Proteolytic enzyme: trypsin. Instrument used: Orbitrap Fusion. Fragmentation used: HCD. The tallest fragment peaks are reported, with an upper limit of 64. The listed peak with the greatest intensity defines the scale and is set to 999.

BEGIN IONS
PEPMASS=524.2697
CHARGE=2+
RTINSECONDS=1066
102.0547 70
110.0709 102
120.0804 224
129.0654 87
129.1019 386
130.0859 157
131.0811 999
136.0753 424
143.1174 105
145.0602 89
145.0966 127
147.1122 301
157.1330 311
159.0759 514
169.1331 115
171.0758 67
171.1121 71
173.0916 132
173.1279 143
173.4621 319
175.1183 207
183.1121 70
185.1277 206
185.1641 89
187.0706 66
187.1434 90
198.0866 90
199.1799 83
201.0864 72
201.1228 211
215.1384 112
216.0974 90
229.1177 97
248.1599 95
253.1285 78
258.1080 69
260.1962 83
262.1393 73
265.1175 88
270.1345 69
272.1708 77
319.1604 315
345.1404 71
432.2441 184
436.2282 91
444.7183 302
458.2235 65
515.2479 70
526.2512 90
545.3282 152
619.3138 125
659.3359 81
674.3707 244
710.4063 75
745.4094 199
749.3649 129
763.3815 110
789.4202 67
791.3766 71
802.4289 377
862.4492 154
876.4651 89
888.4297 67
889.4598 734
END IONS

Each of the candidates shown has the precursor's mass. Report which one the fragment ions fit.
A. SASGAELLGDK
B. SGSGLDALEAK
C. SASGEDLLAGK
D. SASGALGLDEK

Choice A, SASGAELLGDK. The matched b and y ions number 10 for A, 2 for B, 5 for C and 6 for D.

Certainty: firm
Annotation: 102.0547 [imm. E] | 129.0654 [GA internal] | 129.1019 [y1-H2O] | 130.0859 [y1-NH3] | 131.0811 [a2] | 143.1174 [LG-CO internal] | 145.0602 [SG internal] | 147.1122 [y1] | 159.0759 [b2] | 171.1121 [LG internal] | 173.0916 [AE-CO internal] | 198.0866 [ASG-H2O internal] | 201.0864 [AE internal] | 216.0974 [ASG internal] | 258.1080 [GAE internal] | 262.1393 [y2] | 319.1604 [y3] | 345.1404 [SGAE internal] | 432.2441 [y4] | 436.2282 [y9-H2O++] | 545.3282 [y5] | 674.3707 [y6] | 745.4094 [y7] | 802.4289 [y8] | 889.4598 [y9]